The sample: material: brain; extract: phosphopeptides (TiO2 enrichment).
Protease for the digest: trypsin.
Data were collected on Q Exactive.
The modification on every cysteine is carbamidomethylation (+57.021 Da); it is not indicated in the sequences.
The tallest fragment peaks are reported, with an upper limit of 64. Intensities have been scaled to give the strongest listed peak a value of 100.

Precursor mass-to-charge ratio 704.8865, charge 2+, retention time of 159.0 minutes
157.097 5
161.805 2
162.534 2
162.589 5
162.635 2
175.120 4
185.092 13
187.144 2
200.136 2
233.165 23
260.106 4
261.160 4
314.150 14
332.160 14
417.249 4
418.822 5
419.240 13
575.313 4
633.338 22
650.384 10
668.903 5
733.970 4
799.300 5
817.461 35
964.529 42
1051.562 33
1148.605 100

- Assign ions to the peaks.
  175.120 y1; 419.240 y3; 633.338 y5; 817.461 y7; 964.529 y8; 1051.562 y9; 1148.605 y10; 261.160 b2; 233.165 a2; 157.097 internal-PS-CO; 185.092 internal-PS; 314.150 internal-PSF-H2O; 332.160 internal-PSF

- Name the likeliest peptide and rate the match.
  FLPSFLAVDLMR
Confidence in the match: secure, 99%
Alternative assignments: none

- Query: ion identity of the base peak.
  The annotation at m/z 1148.605 is y10, which stands for the last 10 residues (PSFLAVDLMR), charge 1+.

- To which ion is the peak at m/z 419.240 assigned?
  For m/z 419.240, the assignment is y3: the last 3 residues (LMR), charge 1+.

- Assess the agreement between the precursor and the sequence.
  The calculated value is m/z 704.8865, and the resulting error is 0.0 ppm.

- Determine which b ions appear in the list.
  b2.